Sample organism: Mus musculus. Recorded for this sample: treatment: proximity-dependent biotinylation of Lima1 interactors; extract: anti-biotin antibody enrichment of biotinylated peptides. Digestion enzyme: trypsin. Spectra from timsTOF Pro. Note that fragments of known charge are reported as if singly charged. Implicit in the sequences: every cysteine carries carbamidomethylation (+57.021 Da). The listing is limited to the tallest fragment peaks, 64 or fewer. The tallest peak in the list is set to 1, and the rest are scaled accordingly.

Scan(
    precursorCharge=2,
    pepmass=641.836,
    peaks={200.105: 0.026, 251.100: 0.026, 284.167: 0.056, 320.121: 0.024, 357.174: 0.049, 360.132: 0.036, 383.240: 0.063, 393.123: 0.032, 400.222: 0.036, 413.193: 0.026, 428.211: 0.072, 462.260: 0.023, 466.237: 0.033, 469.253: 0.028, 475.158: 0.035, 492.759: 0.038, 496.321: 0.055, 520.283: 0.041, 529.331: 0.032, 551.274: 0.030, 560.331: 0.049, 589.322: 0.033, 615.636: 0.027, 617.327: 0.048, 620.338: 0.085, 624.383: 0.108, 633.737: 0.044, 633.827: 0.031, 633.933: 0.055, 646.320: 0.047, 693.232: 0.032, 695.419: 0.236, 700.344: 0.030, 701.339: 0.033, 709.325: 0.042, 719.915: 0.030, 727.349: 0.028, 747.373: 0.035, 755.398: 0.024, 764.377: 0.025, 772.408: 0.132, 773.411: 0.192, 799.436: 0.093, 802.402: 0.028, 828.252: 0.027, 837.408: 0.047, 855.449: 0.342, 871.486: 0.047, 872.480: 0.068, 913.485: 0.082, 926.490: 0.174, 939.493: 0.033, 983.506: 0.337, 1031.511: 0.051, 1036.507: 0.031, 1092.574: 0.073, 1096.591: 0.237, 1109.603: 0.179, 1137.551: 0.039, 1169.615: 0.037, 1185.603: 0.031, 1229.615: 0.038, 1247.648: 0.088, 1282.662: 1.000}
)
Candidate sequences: {"ADIGACAQIVHK": "99%"}
Modifications: only the fixed ones
Calculated monoisotopic mass: 1281.6500 Da
Matched intensity: 53%
Bond coverage: 9 of 11
Protein: Cystathionine gamma-lyase (Cth, Q8VCN5)
Organism: Mus musculus
Measured neutral mass: 1281.657 Da
Residues whose order the peaks leave open: A1-D2, H11-K12
Matched peaks: 284.167 y2, 383.240 y3, 496.321 y4, 624.383 y5, 695.419 y6, 855.449 y7, 926.490 y8, 983.506 y9, 1096.591 y10, 357.174 b4, 428.211 b5, 1282.662 precursor, 360.132 int CAQ